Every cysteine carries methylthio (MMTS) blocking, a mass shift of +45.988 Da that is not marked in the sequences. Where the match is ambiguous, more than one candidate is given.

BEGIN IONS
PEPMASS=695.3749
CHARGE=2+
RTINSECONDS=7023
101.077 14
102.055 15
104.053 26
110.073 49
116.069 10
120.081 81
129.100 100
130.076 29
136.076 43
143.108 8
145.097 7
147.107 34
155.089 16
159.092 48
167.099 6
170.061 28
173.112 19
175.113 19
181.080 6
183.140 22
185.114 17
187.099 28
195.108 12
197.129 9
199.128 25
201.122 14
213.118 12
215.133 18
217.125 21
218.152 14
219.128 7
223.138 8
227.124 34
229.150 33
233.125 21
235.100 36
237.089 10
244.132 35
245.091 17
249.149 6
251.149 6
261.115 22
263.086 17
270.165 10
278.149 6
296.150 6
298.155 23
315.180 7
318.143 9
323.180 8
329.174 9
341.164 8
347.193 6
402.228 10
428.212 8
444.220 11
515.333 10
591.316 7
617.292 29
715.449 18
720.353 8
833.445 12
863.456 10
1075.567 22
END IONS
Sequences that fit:
1. WKEILEMIEAK | 0.99
PTMs: none; Measured neutral mass: 1388.735 Da; Order not fixed by the main ion series: W1-K2, M7-I8, A10-K11
Fragment assignments:
* 218.152 = y2 +AK
* 347.193 = y3 +E
* 591.316 = y5 +MI
* 720.353 = y6 +E
* 833.445 = y7 +L
* 1075.567 = y9 +EI
* 315.180 = b2 +WK
* 444.220 = b3 +E
* 201.122 = y2-NH3
* 298.155 = b2-NH3
* 102.055 = immonium E
* 104.053 = immonium M
* 159.092 = immonium W

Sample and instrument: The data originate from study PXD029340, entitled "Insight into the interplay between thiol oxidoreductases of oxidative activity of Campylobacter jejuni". Organism: Campylobacter jejuni subsp. jejuni 81116. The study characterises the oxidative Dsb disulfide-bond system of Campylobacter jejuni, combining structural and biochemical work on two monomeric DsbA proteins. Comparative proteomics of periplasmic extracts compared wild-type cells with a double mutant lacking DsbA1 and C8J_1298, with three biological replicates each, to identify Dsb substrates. Sample conditions: strain: 81116; genome: CP000814; material: cells; extract: periplasmic proteins (osmotic shock, TCA precipitation); medium: BHI with 5% fetal bovine serum; time: 16-18 h; setting: microaerobic, 37 °C. Enzyme: trypsin. Instrument: Q Exactive.